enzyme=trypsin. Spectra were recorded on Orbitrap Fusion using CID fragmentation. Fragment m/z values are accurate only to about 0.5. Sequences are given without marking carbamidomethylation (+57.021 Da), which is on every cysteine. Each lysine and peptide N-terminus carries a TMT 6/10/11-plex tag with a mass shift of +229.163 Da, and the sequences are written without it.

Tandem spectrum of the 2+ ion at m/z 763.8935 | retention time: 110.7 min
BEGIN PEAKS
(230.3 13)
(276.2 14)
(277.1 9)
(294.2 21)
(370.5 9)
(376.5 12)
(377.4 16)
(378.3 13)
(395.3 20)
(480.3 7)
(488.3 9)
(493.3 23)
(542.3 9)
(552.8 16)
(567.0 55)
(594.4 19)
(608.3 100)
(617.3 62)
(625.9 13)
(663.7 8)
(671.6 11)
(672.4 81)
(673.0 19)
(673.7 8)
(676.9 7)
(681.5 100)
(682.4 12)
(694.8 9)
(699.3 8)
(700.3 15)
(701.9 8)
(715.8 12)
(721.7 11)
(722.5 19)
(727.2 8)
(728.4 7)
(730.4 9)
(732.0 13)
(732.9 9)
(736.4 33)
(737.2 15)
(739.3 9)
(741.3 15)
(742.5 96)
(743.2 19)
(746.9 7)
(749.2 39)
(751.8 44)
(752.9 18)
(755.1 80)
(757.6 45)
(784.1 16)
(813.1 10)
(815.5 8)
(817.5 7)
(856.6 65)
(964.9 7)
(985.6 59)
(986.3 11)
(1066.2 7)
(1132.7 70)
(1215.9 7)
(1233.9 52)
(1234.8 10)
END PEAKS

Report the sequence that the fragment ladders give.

Precursor m/z 763.8935, charge 2+, neutral mass 1525.772 Da.

y series, read from the C-terminus, starting from water plus a proton (19.018):
y2 294.2: +275.2 = a gap that may be C(+57.02) + D, or F + Q, or M(+15.99) + Q (this step gives no order)
y3 395.3: +101.1 = T
y4 542.3: +147.0 = F
Difference between MH+ and the last y ion: 984.5 = a gap, not read here

Series: b; read from: N-terminus; start: a proton (1.007):
b2 480.3: +479.3 = a gap that may be H + L/I, or S + Y, after taking off the terminal +229.16 (this step gives no order)
b3 594.4: +114.1 = N
b4 757.6: +163.2 = Y
b5 856.6: +99.0 = V
b6 985.6: +129.0 = E
b7 1132.7: +147.1 = F
b8 1233.9: +101.2 = T
End of the b ladder to MH+ - H2O: 274.9 = a gap that may be C(+57.02) + D, or F + Q, or M(+15.99) + Q (this step gives no order)

The steps fix <479.3>NYVEFT<275.2>, where a mass stands for residues that they leave open.

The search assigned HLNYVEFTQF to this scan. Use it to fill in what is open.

479.3: [+229.1629]-HL, 479.306 by calculation
275.2: QF, 275.127 by calculation
Its calculated mass is 1525.777 Da, and the precursor gives 1525.772.

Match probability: 99%
Fragment matches: b9(2+) = 681.5 | p-H2O(2+) = 755.1 | b7 = 1132.7 | b5 = 856.6 | b6 = 985.6 | b7(2+) = 567.0 | b8 = 1233.9 | b4 = 757.6 | y2 = 294.2 | y3 = 395.3 | b3 = 594.4 | y2-H2O = 276.2 | b8 isotope = 1234.8 | y4 = 542.3 | b2 = 480.3 | b8-H2O = 1215.9